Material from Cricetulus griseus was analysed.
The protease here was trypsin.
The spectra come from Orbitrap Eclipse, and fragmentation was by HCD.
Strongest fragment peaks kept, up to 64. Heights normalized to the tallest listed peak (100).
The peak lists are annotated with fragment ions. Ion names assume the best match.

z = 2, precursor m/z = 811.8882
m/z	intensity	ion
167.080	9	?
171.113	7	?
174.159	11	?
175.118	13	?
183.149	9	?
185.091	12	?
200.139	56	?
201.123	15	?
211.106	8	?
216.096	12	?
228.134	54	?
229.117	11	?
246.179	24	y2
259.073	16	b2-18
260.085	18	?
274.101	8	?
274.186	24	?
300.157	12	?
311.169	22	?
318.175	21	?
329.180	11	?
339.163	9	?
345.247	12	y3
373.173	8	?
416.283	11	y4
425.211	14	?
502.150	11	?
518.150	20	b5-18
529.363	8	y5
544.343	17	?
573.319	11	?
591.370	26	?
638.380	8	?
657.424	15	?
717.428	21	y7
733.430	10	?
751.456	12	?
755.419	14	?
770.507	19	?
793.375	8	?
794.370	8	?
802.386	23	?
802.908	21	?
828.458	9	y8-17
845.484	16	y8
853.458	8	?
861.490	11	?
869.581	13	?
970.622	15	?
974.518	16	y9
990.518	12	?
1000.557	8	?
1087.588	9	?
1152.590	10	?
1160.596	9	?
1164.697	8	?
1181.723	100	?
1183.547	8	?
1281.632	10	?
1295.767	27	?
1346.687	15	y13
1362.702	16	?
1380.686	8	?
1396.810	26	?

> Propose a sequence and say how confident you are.
EM(ox)SGDLEQGMLAVVK
Assignment confidence: 99%
Probable co-eluting peptide: NLTNPNTVIILIGNK, charge 2, m/z 812.47; its peaks: 228.134 [b2], 318.175 [y3], 329.180 [b3], 544.343 [y5], 657.424 [y6], 770.507 [y7], 970.622 [y9], 1181.723 [y11], 1396.810 [y13]